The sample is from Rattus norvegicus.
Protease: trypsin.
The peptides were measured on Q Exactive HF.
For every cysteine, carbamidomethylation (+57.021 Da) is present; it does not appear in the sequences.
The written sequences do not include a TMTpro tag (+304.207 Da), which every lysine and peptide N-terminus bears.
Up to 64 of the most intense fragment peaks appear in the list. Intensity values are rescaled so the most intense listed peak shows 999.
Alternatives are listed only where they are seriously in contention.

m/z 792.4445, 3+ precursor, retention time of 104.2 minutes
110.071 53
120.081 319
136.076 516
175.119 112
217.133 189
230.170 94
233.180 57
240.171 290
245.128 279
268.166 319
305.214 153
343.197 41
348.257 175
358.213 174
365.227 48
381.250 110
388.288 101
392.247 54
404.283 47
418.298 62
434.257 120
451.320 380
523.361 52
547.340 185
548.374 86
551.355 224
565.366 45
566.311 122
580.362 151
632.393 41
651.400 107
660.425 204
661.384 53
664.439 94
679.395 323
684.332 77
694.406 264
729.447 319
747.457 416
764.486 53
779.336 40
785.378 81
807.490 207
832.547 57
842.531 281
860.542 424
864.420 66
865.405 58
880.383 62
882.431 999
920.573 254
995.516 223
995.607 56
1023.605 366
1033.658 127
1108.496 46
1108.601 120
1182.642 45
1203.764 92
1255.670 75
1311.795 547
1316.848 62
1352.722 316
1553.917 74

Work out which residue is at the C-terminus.
R, arginine.

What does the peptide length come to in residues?
The peptide is 18 residues long.

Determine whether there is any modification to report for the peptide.
The answer is no.

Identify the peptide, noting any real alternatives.
ELISLYPFLLPTSSSFTR
ID confidence: 99%

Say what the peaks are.
F immonium (120.081) | Y immonium (136.076) | y1 (175.119) | PF-CO internal (217.133) | PF internal (245.128) | intact tag (305.214) | PFL internal (358.213) | b1 (434.257) | b2 (547.340) | b3 (660.425) | y6 (684.332) | b4-H2O (729.447) | b4 (747.457) | y7 (785.378) | a5 (832.547) | b5-H2O (842.531) | b5 (860.542) | y8-H2O (864.420) | y8-NH3 (865.405) | y8 (882.431) | y9 (995.516) | a6 (995.607) | b6 (1023.605) | y10 (1108.601) | y11 (1255.670) | y12 (1352.722)

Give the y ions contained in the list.
y1, y6, y7, y8, y9, y10, y11 and y12.